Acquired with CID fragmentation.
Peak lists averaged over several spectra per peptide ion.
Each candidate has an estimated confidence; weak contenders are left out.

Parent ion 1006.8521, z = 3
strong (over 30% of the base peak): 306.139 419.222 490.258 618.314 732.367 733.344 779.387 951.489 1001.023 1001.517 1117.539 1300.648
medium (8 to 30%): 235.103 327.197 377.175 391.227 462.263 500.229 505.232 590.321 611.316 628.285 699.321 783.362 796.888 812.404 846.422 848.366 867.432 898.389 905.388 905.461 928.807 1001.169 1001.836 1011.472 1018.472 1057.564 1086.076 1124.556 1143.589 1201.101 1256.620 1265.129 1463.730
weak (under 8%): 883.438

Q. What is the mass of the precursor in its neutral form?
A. 3017.534 Da, the result of (m/z minus 1.00728) times 3.

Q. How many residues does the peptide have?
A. A total of 28 residues.

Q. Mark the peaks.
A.
m/z 611.316: y5+
m/z 783.362: y7+ +GD
m/z 898.389: y8+ +D
m/z 1011.472: y9+ +L
m/z 1124.556: y10+ +L
m/z 1463.730: y13+ +PEI
m/z 732.367: y13++
m/z 796.888: y14++ +E
m/z 846.422: y15++ +V
m/z 951.489: y17++ +PI
m/z 1001.023: y18++ +V
m/z 1057.564: y19++ +L
m/z 1086.076: y20++ +G
m/z 1143.589: y21++ +N[+0.9840]
m/z 1201.101: y22++ +D
m/z 1265.129: y23++ +Q
m/z 1300.648: y24++ +A
m/z 928.807: y26+++ +AI
m/z 235.103: b2+ +YA
m/z 306.139: b3+ +A
m/z 419.222: b4+ +I
m/z 490.258: b5+ +A
m/z 618.314: b6+ +Q
m/z 733.344: b7+ +D
m/z 848.366: b8+ +N[+0.9840]
m/z 905.388: b9+ +G
m/z 1018.472: b10+ +L
m/z 1117.539: b11+ +V
m/z 1256.620: y23-NH3++
m/z 391.227: a4+
m/z 462.263: a5+
m/z 590.321: a6+
m/z 1001.169: precursor-NH3+++
m/z 327.197: int(AAIA)
m/z 1001.517: precursor-NH3+++ isotope
m/z 1001.836: precursor-NH3+++ 2nd isotope

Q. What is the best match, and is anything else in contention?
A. YAAIAQDN[+0.9840]GLVPIVEPEILLDGDHGIER 0.99